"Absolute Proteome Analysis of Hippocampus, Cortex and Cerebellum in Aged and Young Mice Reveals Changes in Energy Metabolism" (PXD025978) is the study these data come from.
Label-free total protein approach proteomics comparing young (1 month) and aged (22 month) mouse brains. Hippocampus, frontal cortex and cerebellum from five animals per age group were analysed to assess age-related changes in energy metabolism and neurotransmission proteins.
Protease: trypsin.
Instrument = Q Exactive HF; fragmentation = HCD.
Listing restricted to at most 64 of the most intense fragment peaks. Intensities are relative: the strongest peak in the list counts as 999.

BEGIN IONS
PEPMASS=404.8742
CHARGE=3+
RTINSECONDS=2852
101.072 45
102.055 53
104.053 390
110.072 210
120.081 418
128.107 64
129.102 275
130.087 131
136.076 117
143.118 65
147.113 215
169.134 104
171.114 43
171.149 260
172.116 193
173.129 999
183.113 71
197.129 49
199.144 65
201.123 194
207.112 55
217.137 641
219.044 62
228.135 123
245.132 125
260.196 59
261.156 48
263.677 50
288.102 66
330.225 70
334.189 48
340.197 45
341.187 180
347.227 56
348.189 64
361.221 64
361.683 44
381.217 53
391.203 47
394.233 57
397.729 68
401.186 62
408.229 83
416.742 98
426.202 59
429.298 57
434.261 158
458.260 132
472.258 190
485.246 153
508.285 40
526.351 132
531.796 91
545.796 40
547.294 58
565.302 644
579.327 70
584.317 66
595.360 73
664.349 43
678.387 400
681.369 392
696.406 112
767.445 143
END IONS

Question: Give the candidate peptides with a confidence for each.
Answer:
1. SICDLPVHSNK - 99%

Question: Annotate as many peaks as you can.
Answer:
* 110.072 = H immonium
* 129.102 = y(1)-H2O
* 130.087 = y(1)-NH3
* 147.113 = y(1)
* 173.129 = a(2)
* 183.113 = b(2)-H2O
* 201.123 = b(2)
* 261.156 = y(2)
* 334.189 = int(PVH)
* 341.187 = y(6)++
* 348.189 = y(3)
* 397.729 = y(7)++
* 485.246 = y(4)
* 584.317 = y(5)
* 681.369 = y(6)

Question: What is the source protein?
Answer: Matrin-3 (Matr3, Q8K310), residues 294 to 304; the same sequence is also encoded elsewhere (other genes: 1).